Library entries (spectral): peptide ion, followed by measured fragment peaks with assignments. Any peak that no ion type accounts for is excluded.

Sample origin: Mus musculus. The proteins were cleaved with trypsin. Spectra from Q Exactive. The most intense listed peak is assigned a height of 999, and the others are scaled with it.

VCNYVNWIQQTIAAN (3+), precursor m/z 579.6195
productMz=133.0606 | i=999 | annotation=y1
productMz=136.0753 | i=166 | annotation=imm. Y
productMz=143.0811 | i=59 | annotation=internal AA
productMz=159.0914 | i=407 | annotation=imm. W
productMz=175.0894 | i=121 | annotation=a2
productMz=187.0710 | i=208 | annotation=y2-NH3
productMz=187.1440 | i=129 | annotation=internal TI-CO
productMz=203.0844 | i=159 | annotation=b2
productMz=204.0974 | i=291 | annotation=y2
productMz=215.1387 | i=122 | annotation=internal TI
productMz=218.0587 | i=53 | annotation=internal CN
productMz=250.1181 | i=124 | annotation=internal NY-CO
productMz=257.1238 | i=64 | annotation=y3-H2O
productMz=278.1129 | i=49 | annotation=internal NY
productMz=286.1762 | i=47 | annotation=internal TIA
productMz=301.1291 | i=161 | annotation=internal NW
productMz=317.1269 | i=294 | annotation=b3
productMz=340.1614 | i=177 | annotation=internal QQT-H2O
productMz=358.1726 | i=52 | annotation=internal QQT
productMz=377.1819 | i=141 | annotation=internal NYV
productMz=381.1220 | i=220 | annotation=internal CNY
productMz=414.2119 | i=60 | annotation=internal NWI
productMz=452.1951 | i=215 | annotation=a4
productMz=480.1918 | i=220 | annotation=b4
productMz=676.2726 | i=56 | annotation=b6-NH3
productMz=693.3029 | i=105 | annotation=b6
productMz=862.3578 | i=135 | annotation=b7-NH3
productMz=879.3803 | i=134 | annotation=b7
Probability: 99%

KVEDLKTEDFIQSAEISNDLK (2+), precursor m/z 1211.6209
productMz=129.1021 | i=999 | annotation=y1-H2O
productMz=130.0860 | i=122 | annotation=y1-NH3
productMz=147.1126 | i=255 | annotation=y1
productMz=242.1857 | i=153 | annotation=y2-H2O
productMz=245.0762 | i=124 | annotation=internal ED
productMz=260.1963 | i=568 | annotation=y2
productMz=288.1185 | i=136 | annotation=internal SAE
productMz=317.1084 | i=354 | annotation=internal SND
productMz=339.2020 | i=164 | annotation=b3-H2O
productMz=344.1444 | i=192 | annotation=internal VED
productMz=357.2124 | i=341 | annotation=b3
productMz=358.1597 | i=138 | annotation=internal EDL
productMz=375.2229 | i=255 | annotation=y3
productMz=430.1924 | i=212 | annotation=internal ISND
productMz=454.2289 | i=160 | annotation=b4-H2O
productMz=472.2392 | i=633 | annotation=b4
productMz=489.2659 | i=276 | annotation=y4
productMz=557.3286 | i=303 | annotation=a5
productMz=576.2978 | i=975 | annotation=y5
productMz=585.3232 | i=508 | annotation=b5
productMz=689.3817 | i=444 | annotation=y6
productMz=713.4179 | i=442 | annotation=b6
productMz=818.4237 | i=264 | annotation=y7
productMz=889.4611 | i=208 | annotation=y8
productMz=943.5078 | i=136 | annotation=b8
productMz=976.4939 | i=493 | annotation=y9
productMz=1058.5354 | i=265 | annotation=b9
productMz=1087.5258 | i=216 | annotation=y10-NH3
productMz=1104.5515 | i=280 | annotation=y10
productMz=1205.6036 | i=206 | annotation=b10
productMz=1217.6351 | i=188 | annotation=y11
productMz=1318.6873 | i=305 | annotation=b11
productMz=1364.7037 | i=258 | annotation=y12
productMz=1446.7452 | i=152 | annotation=b12
productMz=1479.7291 | i=176 | annotation=y13
productMz=1608.7736 | i=153 | annotation=y14
productMz=1709.8203 | i=378 | annotation=y15
productMz=1837.9150 | i=155 | annotation=y16
Probability: 99%

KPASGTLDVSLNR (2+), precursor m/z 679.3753
productMz=141.1017 | i=332 | annotation=internal PA-CO
productMz=169.0966 | i=197 | annotation=internal PA
productMz=175.1183 | i=527 | annotation=y1
productMz=209.1281 | i=97 | annotation=b2-NH3
productMz=272.1348 | i=87 | annotation=y2-NH3
productMz=279.1812 | i=107 | annotation=b3-H2O
productMz=280.1649 | i=85 | annotation=b3-NH3
productMz=588.3456 | i=613 | annotation=y5
productMz=615.3260 | i=118 | annotation=y12++
productMz=703.3708 | i=197 | annotation=y6
productMz=974.5234 | i=295 | annotation=y9
productMz=1043.5453 | i=116 | annotation=y10-H2O
productMz=1061.5609 | i=951 | annotation=y10
productMz=1132.5885 | i=914 | annotation=y11
productMz=1229.6461 | i=999 | annotation=y12
Probability: 99%

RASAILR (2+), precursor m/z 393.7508
productMz=157.1078 | i=129 | annotation=y1-H2O
productMz=158.0923 | i=274 | annotation=y1-NH3
productMz=175.1187 | i=999 | annotation=y1
productMz=211.1182 | i=36 | annotation=b2-NH3
productMz=271.1759 | i=198 | annotation=y2-NH3
productMz=272.1596 | i=70 | annotation=internal SAI
productMz=288.2019 | i=39 | annotation=y2
productMz=358.2189 | i=104 | annotation=a4
productMz=369.1871 | i=134 | annotation=b4-NH3
productMz=385.2369 | i=502 | annotation=prec-NH3++
productMz=386.2142 | i=402 | annotation=b4
productMz=471.3031 | i=431 | annotation=a5
productMz=472.3260 | i=75 | annotation=y4
productMz=482.2712 | i=223 | annotation=b5-NH3
productMz=499.2973 | i=617 | annotation=b5
productMz=559.3564 | i=268 | annotation=y5
productMz=584.3875 | i=400 | annotation=a6
productMz=612.3816 | i=286 | annotation=b6
productMz=630.3925 | i=415 | annotation=y6
Probability: 85%
Alternative assignments: RAASLLR	10%